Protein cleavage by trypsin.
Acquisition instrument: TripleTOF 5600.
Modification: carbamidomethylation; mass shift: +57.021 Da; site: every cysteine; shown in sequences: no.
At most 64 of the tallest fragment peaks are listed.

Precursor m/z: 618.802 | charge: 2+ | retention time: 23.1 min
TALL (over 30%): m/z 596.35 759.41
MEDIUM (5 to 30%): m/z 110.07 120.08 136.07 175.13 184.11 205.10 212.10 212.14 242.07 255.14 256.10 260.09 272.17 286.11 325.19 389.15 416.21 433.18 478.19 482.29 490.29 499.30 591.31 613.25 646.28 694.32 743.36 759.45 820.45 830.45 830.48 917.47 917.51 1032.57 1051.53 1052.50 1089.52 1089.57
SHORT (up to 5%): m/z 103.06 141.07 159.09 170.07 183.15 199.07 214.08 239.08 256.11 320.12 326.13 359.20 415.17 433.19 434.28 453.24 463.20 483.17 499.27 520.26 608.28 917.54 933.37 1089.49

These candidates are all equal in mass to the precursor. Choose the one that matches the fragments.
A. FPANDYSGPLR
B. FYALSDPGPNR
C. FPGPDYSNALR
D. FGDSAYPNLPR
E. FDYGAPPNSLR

Chosen: D (FGDSAYPNLPR). How many b and y ions match? 1 for A, 1 for B, 1 for C, 10 for D and 2 for E.

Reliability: 99%
Labelled peaks: 120.08 imm F | 136.07 imm Y | 205.10 b2 | 212.10 PN internal | 242.07 GDS-18 internal | 255.14 y2-17 | 260.09 GDS internal | 272.17 y2 | 320.12 b3 | 325.19 PNL internal | 389.15 b4-18 | 478.19 b5 | 482.29 y4-17 | 499.30 y4 | 596.35 y5 | 759.41 y6 | 830.45 y7 | 917.47 y8 | 1089.52 y10